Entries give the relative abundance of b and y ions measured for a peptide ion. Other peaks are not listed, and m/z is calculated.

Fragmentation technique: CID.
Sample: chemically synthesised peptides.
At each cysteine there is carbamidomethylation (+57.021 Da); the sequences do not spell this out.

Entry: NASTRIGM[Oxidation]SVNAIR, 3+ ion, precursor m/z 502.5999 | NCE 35
175.119	1	y1
180.124	1	y3++
186.087	14	b2
237.145	1	y4++
265.638	1	b5++
273.119	1	b3
288.203	1	y2
322.180	1	b6++
330.195	1	y6++
350.690	1	b7++
359.240	2	y3
374.167	1	b4
424.208	2	b8++
432.224	3	y8++
467.724	11	b9++
473.283	29	y4
488.766	5	y9++
517.258	13	b10++
530.268	2	b5
566.816	4	y10++
572.352	1	y5
574.280	2	b11++
609.798	1	b12++
617.340	18	y11++
643.352	4	b6
659.383	4	y6
660.856	100	y12++
666.340	1	b13++
696.375	7	y13++
700.374	1	b7
806.419	1	y7
847.409	1	b8
863.440	1	y8
934.441	1	b9
976.524	1	y9
1033.510	1	b10

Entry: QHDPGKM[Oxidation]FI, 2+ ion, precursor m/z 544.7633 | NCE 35
266.125	6	b2
268.117	2	b5++
277.654	1	y4++
279.170	4	y2
306.165	1	y5++
332.164	2	b6++
381.152	28	b3
412.205	3	y7++
426.206	7	y3
479.216	27	b8++
535.226	5	b5
554.301	1	y4
611.322	1	y5
663.321	2	b6
708.375	100	y6
810.356	1	b7
823.402	16	y7
957.425	1	b8
960.461	1	y8

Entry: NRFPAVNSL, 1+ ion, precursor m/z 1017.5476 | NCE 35
333.177	4	y3
418.220	31	b3
432.245	7	y4
503.282	2	y5
515.273	3	b4
586.310	8	b5
600.335	100	y6
685.378	22	b6
747.404	61	y7
799.421	48	b7
886.453	64	b8
903.505	30	y8

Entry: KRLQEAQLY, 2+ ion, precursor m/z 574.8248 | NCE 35
182.081	10	y1
285.203	4	b2
295.165	19	y2
328.198	2	b5++
363.716	2	b6++
398.287	6	b3
423.224	3	y3
427.746	22	b7++
484.288	100	b8++
494.261	2	y4
510.777	5	y8++
526.346	15	b4
623.304	3	y5
655.389	18	b5
726.426	21	b6
751.362	2	y6
854.484	47	b7
864.446	1	y7
967.568	8	b8
1020.547	5	y8

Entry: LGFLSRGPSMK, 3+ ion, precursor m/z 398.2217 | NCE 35
139.580	1	y2++
147.113	7	y1
171.113	100	b2
183.096	3	y3++
231.623	1	y4++
260.133	10	y5++
278.153	2	y2
318.181	39	b3
337.703	7	b6++
338.184	15	y6++
365.185	4	y3
366.214	5	b7++
414.740	2	b8++
431.265	13	b4
458.256	6	b9++
462.238	7	y4
518.297	6	b5
519.260	19	y5
523.776	9	b10++
674.398	1	b6
675.361	1	y6
731.420	1	b7
762.393	4	y7
828.473	1	b8
875.477	1	y8
915.505	1	b9

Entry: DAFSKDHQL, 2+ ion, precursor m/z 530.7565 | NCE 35
187.071	5	b2
260.160	6	y2
275.137	1	b5++
320.674	1	y5++
332.650	1	b6++
334.140	7	b3
364.190	3	y6++
397.219	4	y3
401.180	5	b7++
421.172	6	b4
437.725	56	y7++
465.209	100	b8++
473.243	32	y8++
512.246	11	y4
549.267	1	b5
640.341	9	y5
664.294	4	b6
727.373	33	y6
801.353	28	b7
874.442	10	y7
929.411	1	b8

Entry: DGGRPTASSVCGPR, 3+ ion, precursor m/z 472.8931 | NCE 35
173.056	1	b2
175.119	4	y1
230.077	1	b3
242.119	1	b5++
245.116	14	y4++
272.172	5	y2
292.643	1	b6++
294.650	10	y5++
328.162	6	b7++
329.193	39	y3
338.166	8	y6++
371.678	14	b8++
381.682	13	y7++
386.178	2	b4
415.194	15	b9++
417.200	2	y8++
464.728	49	b10++
483.231	1	b5
489.224	100	y4
516.251	2	y10++
544.743	29	b11++
573.254	5	b12++
584.279	1	b6
588.292	16	y5
594.301	4	y11++
621.780	2	b13++
622.812	7	y12++
651.323	1	y13++
655.316	10	b7
675.324	8	y6
742.348	7	b8
762.356	4	y7
829.380	10	b9
833.393	1	y8
928.448	6	b10
1031.494	1	y10

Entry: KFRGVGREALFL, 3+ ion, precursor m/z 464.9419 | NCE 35
132.102	3	y1
245.150	3	b4++
276.171	1	b2
279.170	7	y2
323.195	2	b6++
374.721	2	y6++
392.254	4	y3
401.246	4	b7++
403.232	1	y7++
452.766	12	y8++
463.292	1	y4
465.767	1	b8++
481.277	1	y9++
489.293	4	b4
501.286	3	b9++
557.828	29	b10++
559.327	6	y10++
588.362	3	b5
592.334	1	y5
631.362	100	b11++
645.383	1	b6
801.484	5	b7
805.457	1	y7
961.547	1	y9

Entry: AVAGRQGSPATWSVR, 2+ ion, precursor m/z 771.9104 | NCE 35
242.150	3	b3
274.187	4	y2
299.171	3	b4
361.219	11	y3
364.196	2	b8++
412.722	2	b9++
448.241	1	b10++
452.238	1	y8++
455.272	34	b5
480.749	4	y9++
498.765	3	b11++
547.299	22	y4
583.331	18	b6
591.804	3	b12++
635.320	2	b13++
640.353	10	b7
648.346	19	y5
651.339	9	y12++
686.858	9	y13++
719.383	9	y6
727.385	43	b8
736.392	7	y14++
816.436	100	y7
824.437	3	b9
895.474	24	b10
903.468	24	y8
960.490	79	y9
996.522	34	b11
1088.548	79	y10
1182.601	24	b12
1244.649	1	y11
1269.633	14	b13
1368.702	37	b14

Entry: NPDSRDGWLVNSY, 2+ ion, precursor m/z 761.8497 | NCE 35
269.113	6	y2
327.130	4	b3
383.156	21	y3
414.162	4	b4
482.225	9	y4
521.241	6	b9++
555.272	4	y9++
570.263	7	b5
570.775	18	b10++
595.309	18	y5
627.797	30	b11++
656.302	12	y11++
671.313	34	b12++
685.290	9	b6
704.828	29	y12++
742.311	7	b7
781.388	4	y6
838.409	4	y7
928.391	39	b8
953.436	4	y8
1041.475	44	b9
1109.537	11	y9
1140.543	100	b10
1196.569	11	y10
1254.586	10	b11
1311.596	2	y11
1341.618	1	b12

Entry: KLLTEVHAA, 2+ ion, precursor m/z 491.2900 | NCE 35
161.092	4	y2
199.113	1	y4++
242.186	8	b2
293.184	2	b5++
298.151	11	y3
314.158	1	y6++
355.270	8	b3
397.219	32	y4
411.248	100	b7++
427.243	2	y8++
446.766	95	b8++
456.318	7	b4
526.262	4	y5
585.361	13	b5
627.310	20	y6
684.429	16	b6
740.394	40	y7
821.488	15	b7
853.478	40	y8
892.525	2	b8